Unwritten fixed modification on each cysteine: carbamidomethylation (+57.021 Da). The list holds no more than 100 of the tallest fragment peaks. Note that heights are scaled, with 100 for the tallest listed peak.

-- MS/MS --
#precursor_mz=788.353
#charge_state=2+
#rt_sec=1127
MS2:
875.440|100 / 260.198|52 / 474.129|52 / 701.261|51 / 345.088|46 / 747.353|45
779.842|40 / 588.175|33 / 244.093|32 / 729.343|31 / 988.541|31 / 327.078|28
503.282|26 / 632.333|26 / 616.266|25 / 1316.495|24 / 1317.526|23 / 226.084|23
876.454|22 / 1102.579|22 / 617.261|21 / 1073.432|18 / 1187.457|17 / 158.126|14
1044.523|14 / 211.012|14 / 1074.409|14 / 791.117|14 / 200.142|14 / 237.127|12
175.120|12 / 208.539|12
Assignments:
y2 +IK 260.198
y4 +NE 503.282
y5 +E 632.333
y6 +D 747.353
y7 +K 875.440
y8 +I 988.541
y9 +N 1102.579
b3 +CSN[-17.0265] 345.088
b4 +E 474.129
b5 +N 588.175
b6 +I 701.261
b9 +KDE 1073.432
b10 +N 1187.457
b11 +E 1316.495
y6-H2O 729.343
b3-H2O 327.078
p-NH3^2 779.842
EN-H2O internal 226.084
EN internal 244.093
Interpretation: CSN[-17.0265]ENIKDENEIK
Posterior probability: 75%
Not ruled out: something unlisted, probability 25%

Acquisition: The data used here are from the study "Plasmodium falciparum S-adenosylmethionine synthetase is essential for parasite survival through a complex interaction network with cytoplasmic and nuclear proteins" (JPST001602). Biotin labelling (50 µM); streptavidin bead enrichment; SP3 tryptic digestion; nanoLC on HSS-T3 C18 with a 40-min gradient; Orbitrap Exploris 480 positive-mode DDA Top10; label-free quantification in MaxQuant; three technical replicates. Sample conditions: organism: Plasmodium falciparum; strain: NF54; extract: streptavidin pull-down of biotinylated proteins; method: nanoLC-MS/MS Orbitrap Exploris 480 DDA positive mode. Protease for the digest: trypsin. Precursor fragmentation: HCD.